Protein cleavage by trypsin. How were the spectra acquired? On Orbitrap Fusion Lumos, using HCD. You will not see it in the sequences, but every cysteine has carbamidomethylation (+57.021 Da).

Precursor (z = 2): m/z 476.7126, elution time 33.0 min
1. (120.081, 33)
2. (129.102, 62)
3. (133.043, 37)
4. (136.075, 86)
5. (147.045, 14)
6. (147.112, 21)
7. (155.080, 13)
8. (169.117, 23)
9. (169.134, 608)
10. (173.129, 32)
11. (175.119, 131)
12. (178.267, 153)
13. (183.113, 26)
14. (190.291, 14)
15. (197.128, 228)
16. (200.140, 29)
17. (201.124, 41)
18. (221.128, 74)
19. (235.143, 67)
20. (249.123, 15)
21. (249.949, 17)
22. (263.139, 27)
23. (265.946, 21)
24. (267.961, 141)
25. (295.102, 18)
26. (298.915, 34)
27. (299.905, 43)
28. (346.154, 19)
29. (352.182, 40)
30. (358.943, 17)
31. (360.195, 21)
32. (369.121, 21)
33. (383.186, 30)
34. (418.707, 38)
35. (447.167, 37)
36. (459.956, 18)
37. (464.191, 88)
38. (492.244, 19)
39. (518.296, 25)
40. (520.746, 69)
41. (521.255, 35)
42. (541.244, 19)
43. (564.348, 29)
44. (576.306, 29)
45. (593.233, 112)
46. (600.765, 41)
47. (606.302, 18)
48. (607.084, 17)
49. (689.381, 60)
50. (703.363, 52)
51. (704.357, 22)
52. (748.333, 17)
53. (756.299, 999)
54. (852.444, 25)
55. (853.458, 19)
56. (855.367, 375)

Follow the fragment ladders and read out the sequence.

The neutral mass of the precursor (m/z 476.7126, 2+) is 951.411 Da.

Reading the y ions from the C-terminus, with water plus a proton (19.018) as the start:
y1 175.119: +156.101 = R
y3 464.191: +289.072 = possibly C(+57.02) + E (order not shown)
y4 593.233: +129.042 = E
y5 756.299: +163.066 = Y
y6 855.367: +99.068 = V
Whole peptide (MH+) minus the last y ion: 97.05 = P

b-ion series, N-terminus onward, starting at 1.007 (a proton):
b2 197.128: +196.121 = possibly P + V (order not shown)
b3 360.195: +163.067 = Y

Sequence with mass gaps: PVYE<289.072>R.

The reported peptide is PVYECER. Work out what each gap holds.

C[Carbamidomethyl]E weighs 289.073, for the gap of 289.072.
The peptide's calculated mass is 951.412 Da.

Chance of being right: 98%
Fragment ions: y1 at 175.119, y3 at 464.191, y4 at 593.233, y5 at 756.299, y6 at 855.367, b2 at 197.128, b3 at 360.195, y3-NH3 at 447.167, a2 at 169.134, internal VY-CO at 235.143, internal VY at 263.139, immonium C(cam) at 133.043, immonium Y at 136.075